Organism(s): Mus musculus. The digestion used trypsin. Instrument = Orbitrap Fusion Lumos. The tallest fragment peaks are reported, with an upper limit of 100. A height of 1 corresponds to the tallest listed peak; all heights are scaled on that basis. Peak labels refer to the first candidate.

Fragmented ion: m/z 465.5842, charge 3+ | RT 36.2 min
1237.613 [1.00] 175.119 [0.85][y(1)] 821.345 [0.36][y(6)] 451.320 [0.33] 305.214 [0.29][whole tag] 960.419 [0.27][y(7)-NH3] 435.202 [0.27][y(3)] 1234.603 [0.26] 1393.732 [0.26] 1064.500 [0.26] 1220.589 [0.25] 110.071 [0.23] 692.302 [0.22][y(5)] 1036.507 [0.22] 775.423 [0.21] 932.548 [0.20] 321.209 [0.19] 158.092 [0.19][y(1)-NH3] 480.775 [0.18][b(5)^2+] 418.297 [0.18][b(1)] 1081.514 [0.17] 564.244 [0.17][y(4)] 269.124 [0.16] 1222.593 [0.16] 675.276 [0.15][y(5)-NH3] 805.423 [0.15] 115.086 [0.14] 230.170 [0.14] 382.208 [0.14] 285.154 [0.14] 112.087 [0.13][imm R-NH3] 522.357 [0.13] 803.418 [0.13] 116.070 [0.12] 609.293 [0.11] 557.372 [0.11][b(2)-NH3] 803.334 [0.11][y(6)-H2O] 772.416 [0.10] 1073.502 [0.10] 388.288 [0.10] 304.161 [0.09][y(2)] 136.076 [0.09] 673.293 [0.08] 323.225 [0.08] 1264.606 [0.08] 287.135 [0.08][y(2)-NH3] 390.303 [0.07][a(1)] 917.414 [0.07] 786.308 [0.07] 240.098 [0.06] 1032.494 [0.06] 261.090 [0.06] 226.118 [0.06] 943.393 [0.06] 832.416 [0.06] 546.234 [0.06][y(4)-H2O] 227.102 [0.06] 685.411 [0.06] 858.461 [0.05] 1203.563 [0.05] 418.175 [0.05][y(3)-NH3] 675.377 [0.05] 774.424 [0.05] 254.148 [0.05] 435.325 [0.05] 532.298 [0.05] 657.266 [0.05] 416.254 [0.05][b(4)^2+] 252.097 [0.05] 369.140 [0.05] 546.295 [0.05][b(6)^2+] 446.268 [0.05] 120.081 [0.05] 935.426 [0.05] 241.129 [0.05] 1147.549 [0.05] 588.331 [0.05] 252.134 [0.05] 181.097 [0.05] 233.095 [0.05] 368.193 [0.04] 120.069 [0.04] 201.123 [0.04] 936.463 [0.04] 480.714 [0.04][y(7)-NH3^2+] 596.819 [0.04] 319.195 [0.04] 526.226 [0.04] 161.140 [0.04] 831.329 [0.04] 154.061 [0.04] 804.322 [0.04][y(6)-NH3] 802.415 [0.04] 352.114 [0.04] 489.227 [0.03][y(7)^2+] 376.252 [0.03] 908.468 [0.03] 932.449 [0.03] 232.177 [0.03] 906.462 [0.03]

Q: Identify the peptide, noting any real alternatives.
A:
#1 [TMTpro]-LREQEMER | very high

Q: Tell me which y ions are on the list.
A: y1, y2, y3, y4, y5, y6 and y7.

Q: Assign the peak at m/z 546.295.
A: It is b(6)^2+ at m/z 546.295: the first 6 residues (LREQEM), charge 2+.